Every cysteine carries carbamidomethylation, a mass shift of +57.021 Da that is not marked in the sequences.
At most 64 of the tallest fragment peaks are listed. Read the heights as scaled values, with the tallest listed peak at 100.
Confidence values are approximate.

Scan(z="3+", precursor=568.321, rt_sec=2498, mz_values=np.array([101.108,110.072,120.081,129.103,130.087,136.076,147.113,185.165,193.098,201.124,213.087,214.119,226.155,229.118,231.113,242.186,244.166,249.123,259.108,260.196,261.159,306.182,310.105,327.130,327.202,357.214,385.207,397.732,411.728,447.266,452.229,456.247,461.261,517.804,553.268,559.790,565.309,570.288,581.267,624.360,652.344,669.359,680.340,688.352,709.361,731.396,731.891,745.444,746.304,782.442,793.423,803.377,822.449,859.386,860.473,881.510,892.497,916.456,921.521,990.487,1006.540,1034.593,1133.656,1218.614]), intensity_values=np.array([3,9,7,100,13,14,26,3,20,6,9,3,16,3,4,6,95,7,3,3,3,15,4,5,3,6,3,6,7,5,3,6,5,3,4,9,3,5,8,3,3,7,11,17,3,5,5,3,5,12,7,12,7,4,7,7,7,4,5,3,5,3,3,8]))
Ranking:
- LKDLTGGHVIVNPDPK | confident
Calculated monoisotopic mass: 1701.9414 Da; Explained intensity: 61%; Cleavages seen: 9 of 15; Source protein: Carbon monoxide dehydrogenase (cooS, Q18CR1); Residues: 592-607; Neutral mass: 1701.941 Da; Residues the ladder does not order: L1-K2, L4-H8, P13-D14
Identified fragments:
  147.11 y1
  244.17 y2
  456.25 y4
  570.29 y5
  669.36 y6
  782.44 y7
  881.51 y8
  731.40 y14++
  242.19 b2
  357.21 b3
  822.45 b8
  411.73 b8++
  921.52 b9
  461.26 b9++
  1034.59 b10
  517.80 b10++
  624.36 b12++
  129.10 y1-H2O
  130.09 y1-NH3
  226.16 y2-H2O
  553.27 y5-NH3
  327.13 int. NPD
  327.20 int. IVN
  101.11 K immonium
  110.07 H immonium
  731.89 y14++ isotope

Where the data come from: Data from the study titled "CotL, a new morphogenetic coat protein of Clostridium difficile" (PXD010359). Source organism: Clostridioides difficile 630. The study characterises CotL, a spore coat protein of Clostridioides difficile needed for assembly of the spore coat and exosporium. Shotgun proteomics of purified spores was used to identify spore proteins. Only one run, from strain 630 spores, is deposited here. Sample details: strain: 630; material: spores; extract: total spore proteins, urea 8 M. Peptides were generated by digestion with trypsin. The instrument was Q Exactive HF, and the fragmentation method was HCD.